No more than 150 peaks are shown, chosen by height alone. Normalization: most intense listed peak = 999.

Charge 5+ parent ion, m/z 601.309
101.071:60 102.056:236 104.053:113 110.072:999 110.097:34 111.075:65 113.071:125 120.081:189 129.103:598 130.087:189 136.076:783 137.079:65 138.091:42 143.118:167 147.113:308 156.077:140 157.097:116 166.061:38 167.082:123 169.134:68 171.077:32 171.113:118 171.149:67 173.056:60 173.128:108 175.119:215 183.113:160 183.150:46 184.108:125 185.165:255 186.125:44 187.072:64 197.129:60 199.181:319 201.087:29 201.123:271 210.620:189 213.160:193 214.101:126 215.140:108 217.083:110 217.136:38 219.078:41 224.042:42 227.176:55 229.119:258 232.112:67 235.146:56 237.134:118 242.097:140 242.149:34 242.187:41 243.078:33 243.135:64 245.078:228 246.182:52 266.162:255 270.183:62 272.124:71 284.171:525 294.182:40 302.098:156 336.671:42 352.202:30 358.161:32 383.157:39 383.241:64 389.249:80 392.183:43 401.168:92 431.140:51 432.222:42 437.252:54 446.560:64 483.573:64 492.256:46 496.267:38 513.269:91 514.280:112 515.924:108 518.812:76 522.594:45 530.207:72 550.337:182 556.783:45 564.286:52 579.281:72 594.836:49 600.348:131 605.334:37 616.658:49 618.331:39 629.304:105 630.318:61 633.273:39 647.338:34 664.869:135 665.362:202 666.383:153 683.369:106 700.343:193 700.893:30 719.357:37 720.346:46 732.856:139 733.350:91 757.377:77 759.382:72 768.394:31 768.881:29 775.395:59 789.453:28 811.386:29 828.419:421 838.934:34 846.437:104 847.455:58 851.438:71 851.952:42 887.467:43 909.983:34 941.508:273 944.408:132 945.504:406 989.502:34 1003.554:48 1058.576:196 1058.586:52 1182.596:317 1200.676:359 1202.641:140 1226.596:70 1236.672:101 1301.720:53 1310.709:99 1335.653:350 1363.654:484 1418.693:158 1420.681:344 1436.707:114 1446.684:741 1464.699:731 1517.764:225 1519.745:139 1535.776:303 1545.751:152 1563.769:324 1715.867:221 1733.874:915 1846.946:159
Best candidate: ERNIVAYHEGGHTVIGLVLDEADMVHK
Match confidence: 99%
Alternative assignments: none
Modified residues: none
Formula: C131H208N38O41S
Monoisotopic mass: 3001.5080 Da
Matched intensity: 57%
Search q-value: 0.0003
Protein match: ATP-dependent zinc metalloprotease FtsH (ftsH, P37476)
Order taken from the database: E1-I4, V5-Y7, V18-L19, D20-E21
What each peak is:
  147.113 y1
  284.171 y2
  383.241 y3
  514.280 y4
  629.304 y5
  700.343 y6
  944.408 y8
  513.269 b4
  846.437 b7
  492.256 b8 2+
  556.783 b9 2+
  1226.596 b11
  1363.654 b12
  1464.699 b13
  732.856 b13 2+
  1563.769 b14
  838.934 b15 2+
  1733.874 b16
  1846.946 b17
  768.394 b21 3+
  129.103 y1-H2O
  130.087 y1-NH3
  266.162 y2-H2O
  496.267 y4-H2O
  811.386 y7-H2O
  665.362 b6-H2O
  1446.684 b13-H2O
  1545.751 b14-H2O
  1715.867 b16-H2O
  102.056 a1
  1335.653 a12
  1436.707 a13
  1535.776 a14
  143.118 int. VA-CO
  171.113 int. VA
  173.128 int. TV-CO
  183.113 int. TV-H2O
  185.165 int. IV-CO
  187.072 int. EG
  201.087 int. EA
  201.123 int. TV
  213.160 int. IV
  217.083 int. DE-CO
  229.119 int. LD
  237.134 int. VH
  245.078 int. DE
  270.183 int. VIG
  358.161 int. LDE
  431.140 int. DEAD
  104.053 imm(M)
  110.072 imm(H)
  136.076 imm(Y)
  111.075 imm(H) M+1
  137.079 imm(Y) M+1

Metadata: The biological material was derived from Bacillus subtilis subsp. subtilis str. 168. Sample conditions: strain: 168. Digestion: trypsin. Acquisition instrument: Q Exactive.